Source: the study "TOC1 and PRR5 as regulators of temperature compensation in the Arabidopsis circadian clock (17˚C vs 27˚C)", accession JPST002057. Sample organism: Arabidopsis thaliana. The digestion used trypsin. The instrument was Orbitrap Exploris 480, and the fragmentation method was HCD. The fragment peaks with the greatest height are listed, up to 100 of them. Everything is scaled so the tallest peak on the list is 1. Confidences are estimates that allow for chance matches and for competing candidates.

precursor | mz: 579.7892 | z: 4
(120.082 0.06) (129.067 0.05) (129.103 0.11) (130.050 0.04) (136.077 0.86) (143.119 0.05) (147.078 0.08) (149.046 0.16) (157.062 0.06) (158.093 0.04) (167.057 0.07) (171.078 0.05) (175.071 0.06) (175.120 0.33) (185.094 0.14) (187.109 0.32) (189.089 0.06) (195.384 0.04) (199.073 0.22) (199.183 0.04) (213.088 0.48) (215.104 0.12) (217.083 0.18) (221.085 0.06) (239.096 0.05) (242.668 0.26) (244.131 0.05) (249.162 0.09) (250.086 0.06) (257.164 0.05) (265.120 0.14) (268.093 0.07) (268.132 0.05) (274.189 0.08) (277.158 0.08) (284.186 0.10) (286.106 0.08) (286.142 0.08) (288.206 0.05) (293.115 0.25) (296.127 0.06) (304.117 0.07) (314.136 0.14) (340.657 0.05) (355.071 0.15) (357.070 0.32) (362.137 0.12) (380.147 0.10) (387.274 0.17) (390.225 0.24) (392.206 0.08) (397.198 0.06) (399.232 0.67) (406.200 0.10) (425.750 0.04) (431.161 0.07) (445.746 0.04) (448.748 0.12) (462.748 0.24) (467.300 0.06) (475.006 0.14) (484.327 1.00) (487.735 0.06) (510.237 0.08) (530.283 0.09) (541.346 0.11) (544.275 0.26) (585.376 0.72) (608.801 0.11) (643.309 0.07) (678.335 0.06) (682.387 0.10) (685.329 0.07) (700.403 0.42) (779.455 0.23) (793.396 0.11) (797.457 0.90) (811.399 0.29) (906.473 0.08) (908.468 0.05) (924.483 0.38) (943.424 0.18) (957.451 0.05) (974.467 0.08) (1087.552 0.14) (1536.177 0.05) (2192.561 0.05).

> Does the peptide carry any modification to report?
None to report.

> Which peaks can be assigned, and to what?
imm(Y) 136.08, int SS-CO 147.08, int SS-H2O 157.06, y1-NH3 158.09, int ST-H2O 171.08, int SS 175.07, y1 175.12, int PD-CO 185.09, int ST 189.09, int ES-H2O 199.07, int PD 213.09, int ES 217.08, y4++ 242.67, b2 244.13, int IY-CO 249.16, y2-NH3 257.16, int YE-CO 265.12, y2 274.19, int IY 277.16, y5-H2O++ 284.19, int ESS-H2O 286.11, int YE 293.12, int SEP-H2O 296.13, int ESS 304.12, int SEP 314.14, b6-H2O++ 340.66, int YES-H2O 362.14, int YES 380.15, y3 387.27, y7-H2O++ 390.23, b7-H2O++ 397.20, y7++ 399.23, b7++ 406.20, b8++ 462.75, y4-NH3 467.30, y4 484.33, b4 510.24, b9++ 544.28, y5 585.38, b10++ 608.80, b11-H2O++ 643.31, y6-H2O 682.39, y6 700.40, y7-H2O 779.46, b7-H2O 793.40, y7 797.46, b7 811.40, b8-H2O 906.47, b8 924.48, b9 1087.55

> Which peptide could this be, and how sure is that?
  DKEHSTIIYESSEPDTPLVR (confident)

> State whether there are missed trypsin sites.
1; cleavage was missed after K2.

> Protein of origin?
WD repeat-containing protein LWD1 (LWD1, Q9LPV9), residues 208 to 227; number of other genes with the same peptide: 1.